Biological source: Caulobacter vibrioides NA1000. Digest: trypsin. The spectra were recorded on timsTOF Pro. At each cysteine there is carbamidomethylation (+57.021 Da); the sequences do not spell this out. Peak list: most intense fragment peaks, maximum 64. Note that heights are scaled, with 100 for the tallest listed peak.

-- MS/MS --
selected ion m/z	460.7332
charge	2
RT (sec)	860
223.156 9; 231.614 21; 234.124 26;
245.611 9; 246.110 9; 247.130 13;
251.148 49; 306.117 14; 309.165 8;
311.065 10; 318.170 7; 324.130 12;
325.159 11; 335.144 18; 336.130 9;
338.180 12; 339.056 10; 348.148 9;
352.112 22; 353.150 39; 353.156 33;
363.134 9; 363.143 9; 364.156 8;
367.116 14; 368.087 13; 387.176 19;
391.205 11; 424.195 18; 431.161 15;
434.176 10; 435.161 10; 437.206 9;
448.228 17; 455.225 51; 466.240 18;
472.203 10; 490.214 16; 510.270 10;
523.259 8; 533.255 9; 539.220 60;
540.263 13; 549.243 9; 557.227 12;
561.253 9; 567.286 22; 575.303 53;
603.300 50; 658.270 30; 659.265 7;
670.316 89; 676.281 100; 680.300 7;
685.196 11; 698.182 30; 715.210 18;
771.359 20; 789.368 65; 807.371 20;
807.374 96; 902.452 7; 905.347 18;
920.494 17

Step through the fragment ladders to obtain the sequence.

Precursor m/z 460.7332 at 2+ works out to 919.452 Da neutral mass.

y ladder, starting at 19.018 for water plus a proton, read from the C-terminus:
y2 247.130: +228.112 = possibly D + L/I, or E + V, or M + P
y3 318.170: +71.040 = A
y4 455.225: +137.055 = H
y6 670.316: +215.091 = possibly N + T, or Q + S
y7 807.374: +137.058 = H
Remainder from the last y ion to MH+: 113.09 = L/I

Take a proton (1.007) as the start and read the b series from the N-terminus:
b2 251.148: +250.141 = possibly H + L/I
b3 338.180: +87.032 = S
b4 466.240: +128.060 = Q
b5 603.300: +137.060 = H
b? 789.368: +186.068 = possibly W, or A + D, or E + G
Spacing between the final b ion and MH+ minus water: 113.08 = L/I

Joining the ladders at b 789.368 and y 247.130: 115.03 = D

LHSQHADL is the matched peptide, and its calculated mass is 919.451 Da. The ladders do not distinguish L from I.

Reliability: 0.99
What each peak is:
mz,ion
223.156,a2
247.130,y2
251.148,b2
318.170,y3
324.130,internal-HAD
335.144,internal-HSQ-H2O
338.180,b3
353.156,internal-HSQ
424.195,internal-SQHA
437.206,y4-H2O
448.228,b4-H2O
455.225,y4
466.240,b4
490.214,internal-HSQH
575.303,a5
603.300,b5
670.316,y6
771.359,b7-H2O
789.368,b7
807.374,y7